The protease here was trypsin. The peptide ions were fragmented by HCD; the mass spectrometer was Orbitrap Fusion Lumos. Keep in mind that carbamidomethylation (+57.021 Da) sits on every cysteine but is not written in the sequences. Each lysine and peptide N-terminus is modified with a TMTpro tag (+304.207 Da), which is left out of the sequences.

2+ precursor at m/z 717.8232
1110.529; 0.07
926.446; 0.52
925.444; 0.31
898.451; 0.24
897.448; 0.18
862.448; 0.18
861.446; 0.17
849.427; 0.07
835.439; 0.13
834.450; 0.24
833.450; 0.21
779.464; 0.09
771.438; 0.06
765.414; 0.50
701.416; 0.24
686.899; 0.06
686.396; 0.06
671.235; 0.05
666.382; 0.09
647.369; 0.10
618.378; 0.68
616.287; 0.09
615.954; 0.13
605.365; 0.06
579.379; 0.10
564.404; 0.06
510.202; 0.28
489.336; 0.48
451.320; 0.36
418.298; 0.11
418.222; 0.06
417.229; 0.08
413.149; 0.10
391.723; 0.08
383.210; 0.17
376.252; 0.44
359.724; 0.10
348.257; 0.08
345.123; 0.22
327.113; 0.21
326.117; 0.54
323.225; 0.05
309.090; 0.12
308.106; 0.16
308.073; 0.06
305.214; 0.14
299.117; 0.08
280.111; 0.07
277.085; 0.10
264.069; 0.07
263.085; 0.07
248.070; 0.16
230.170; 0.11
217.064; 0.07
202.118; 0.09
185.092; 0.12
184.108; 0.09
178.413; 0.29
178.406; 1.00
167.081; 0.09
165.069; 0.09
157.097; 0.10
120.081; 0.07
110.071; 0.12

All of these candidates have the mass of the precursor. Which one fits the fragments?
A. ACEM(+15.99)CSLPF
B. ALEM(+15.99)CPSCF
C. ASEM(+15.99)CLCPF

B. b and y ions that find a matching peak: 1 for A, 8 for B and 1 for C.

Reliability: secure
Assignments: 326.117 -> y2, 413.149 -> y3, 510.202 -> y4, 376.252 -> b1, 489.336 -> b2, 618.378 -> b3, 765.414 -> b4, 925.444 -> b5, 308.106 -> y2-H2O, 701.416 -> b4-CH4SO, 861.446 -> b5-CH4SO, 348.257 -> a1, 897.448 -> a5, 327.113 -> internal CPS-H2O, 345.123 -> internal CPS, 120.081 -> immonium F, 305.214 -> cleaved tag, 862.448 -> b5-CH4SO M+1